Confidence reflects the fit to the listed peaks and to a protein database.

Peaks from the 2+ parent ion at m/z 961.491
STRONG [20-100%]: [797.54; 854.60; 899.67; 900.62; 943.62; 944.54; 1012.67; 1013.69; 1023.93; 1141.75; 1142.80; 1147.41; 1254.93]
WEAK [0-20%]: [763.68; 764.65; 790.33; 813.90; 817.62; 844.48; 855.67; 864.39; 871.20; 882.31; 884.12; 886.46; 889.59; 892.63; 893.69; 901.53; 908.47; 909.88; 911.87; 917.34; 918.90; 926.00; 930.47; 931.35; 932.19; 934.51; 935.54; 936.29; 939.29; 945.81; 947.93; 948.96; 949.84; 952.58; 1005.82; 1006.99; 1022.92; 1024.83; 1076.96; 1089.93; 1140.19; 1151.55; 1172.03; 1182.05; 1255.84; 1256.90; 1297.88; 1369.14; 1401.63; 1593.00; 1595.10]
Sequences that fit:
1. TINPELLEIPSDMFFR	90%
Chemical formula: C88H136N20O26S | Matched intensity: 44% | Bond coverage: 5 of 15 | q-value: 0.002 | Protein: Carbonic anhydrase (SELMODRAFT_36096, D8QRS8) | Position in protein: 93-108 | Measured neutral mass: 1920.967 Da
Fragment annotation: 899.67 y7 | 900.62 y7 isotope | 1012.67 y8 | 1141.75 y9 | 854.60 y14++ | 1142.80 y9 isotope | 1254.93 y10 | 1013.69 y8 isotope | 1023.93 b9 | 1005.82 b9-H2O | 763.68 b7-H2O | 892.63 b8-H2O | 1255.84 y10 isotope | 1006.99 b9-H2O isotope | 1024.83 b9 isotope

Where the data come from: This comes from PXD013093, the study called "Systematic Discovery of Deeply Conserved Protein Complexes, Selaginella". The sample was sourced from Selaginella moellendorffii. Co-fractionation mass spectrometry of a native protein extract from the spike moss Selaginella moellendorffii to discover conserved protein complexes. One extract from green tissue was separated by size exclusion chromatography and by a triple-column ion exchange series, and each fraction was analysed by LC-MS/MS. Conditions of this sample: run type: fraction series; material: green tissue; extract: native protein extract, size exclusion chromatography; fraction: SEC fraction 33. The peptides result from digestion with trypsin. The spectra were recorded on Orbitrap Fusion Lumos. Fragments were measured at unit resolution, so match them within 0.5 m/z.